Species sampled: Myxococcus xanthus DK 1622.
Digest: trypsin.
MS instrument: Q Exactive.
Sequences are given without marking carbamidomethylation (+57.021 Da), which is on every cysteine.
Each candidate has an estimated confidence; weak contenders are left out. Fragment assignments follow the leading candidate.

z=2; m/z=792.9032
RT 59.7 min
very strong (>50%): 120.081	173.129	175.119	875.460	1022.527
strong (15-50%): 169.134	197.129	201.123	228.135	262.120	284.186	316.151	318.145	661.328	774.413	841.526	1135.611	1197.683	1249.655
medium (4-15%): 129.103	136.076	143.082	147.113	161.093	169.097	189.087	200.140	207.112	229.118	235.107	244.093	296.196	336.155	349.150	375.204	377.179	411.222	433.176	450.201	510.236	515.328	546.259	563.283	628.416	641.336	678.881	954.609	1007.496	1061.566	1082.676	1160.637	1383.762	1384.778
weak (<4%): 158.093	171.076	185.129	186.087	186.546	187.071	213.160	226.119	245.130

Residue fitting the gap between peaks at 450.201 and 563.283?
The spacing of 113.082 matches leucine or isoleucine (L/I), whose residue mass is 113.084.

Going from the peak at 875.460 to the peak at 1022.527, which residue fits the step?
Delta = 147.067; match: phenylalanine (F) (residue mass 147.068).

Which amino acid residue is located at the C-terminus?
Arginine (R).

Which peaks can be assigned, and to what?
175.12,y1 +R
377.18,y3 +SD
661.33,y6 +GNL
774.41,y7 +L
875.46,y8 +T
1022.53,y9 +F
1135.61,y10 +L
1249.66,y11 +N
189.09,b2 +TS
336.16,b3 +F
450.20,b4 +N
563.28,b5 +L
158.09,y1-NH3
171.08,b2-H2O
318.15,b3-H2O
433.18,b4-NH3
546.26,b5-NH3
161.09,a2
200.14,NL-CO internal
207.11,SF-CO internal
228.14,NL internal
235.11,SF internal
262.12,FN internal
349.15,SFN internal
375.20,FNL internal
120.08,imm(F)

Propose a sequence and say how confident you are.
TSFNLFTLGNLSDR
Match probability: 99%
Other contenders: none in contention
Probably co-isolated: SIDANGALNVLQVLR (2+, m/z 791.95): b2 201.12, b3 316.15, y4 515.33, y5 628.42, y7 841.53, y8 954.61, y10 1082.68